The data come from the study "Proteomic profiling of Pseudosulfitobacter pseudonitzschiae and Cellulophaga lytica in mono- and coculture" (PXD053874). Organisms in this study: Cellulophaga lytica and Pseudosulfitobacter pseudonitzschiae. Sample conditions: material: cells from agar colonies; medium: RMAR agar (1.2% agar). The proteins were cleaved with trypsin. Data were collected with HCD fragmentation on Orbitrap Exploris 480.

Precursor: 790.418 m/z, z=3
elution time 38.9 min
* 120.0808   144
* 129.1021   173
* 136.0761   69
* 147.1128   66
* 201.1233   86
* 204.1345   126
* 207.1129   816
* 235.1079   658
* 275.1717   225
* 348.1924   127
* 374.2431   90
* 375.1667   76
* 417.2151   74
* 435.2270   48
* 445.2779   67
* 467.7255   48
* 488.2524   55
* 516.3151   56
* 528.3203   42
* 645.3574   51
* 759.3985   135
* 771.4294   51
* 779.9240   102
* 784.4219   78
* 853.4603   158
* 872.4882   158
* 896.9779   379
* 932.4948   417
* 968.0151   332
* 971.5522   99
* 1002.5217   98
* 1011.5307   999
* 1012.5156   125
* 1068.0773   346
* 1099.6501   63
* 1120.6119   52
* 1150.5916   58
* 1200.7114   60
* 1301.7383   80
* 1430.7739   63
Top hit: SFISAASFQETTKVLNEAAVAGK - 99%
Chemical formula: C105H169N27O35
Explained intensity: 90%
Bond coverage: 19 of 22
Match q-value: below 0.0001
Source protein: DNA-directed RNA polymerase subunit beta' (rpoC, F0RA29)
Location: 1361-1383
Order not shown by the fragments: S1-F2, Q9-E10
Peak annotations: 120.0808 F immonium | 129.1021 y1-H2O | 147.1128 y1 | 201.1233 internal IS | 204.1345 y2 | 207.1129 a2 | 235.1079 b2 | 275.1717 y3 | 348.1924 b3 | 374.2431 y4 | 417.2151 b4-H2O | 435.2270 b4 | 445.2779 y5 | 488.2524 b5-H2O | 516.3151 y6 | 645.3574 y7 | 759.3985 y8 | 779.9240 y15++ | 853.4603 y16++ | 872.4882 y9 | 896.9779 y17++ | 932.4948 y18++ | 968.0151 y19++ | 971.5522 y10 | 1002.5217 y20-H2O++ | 1011.5307 y20++ | 1068.0773 y21++ | 1099.6501 y11 | 1301.7383 y13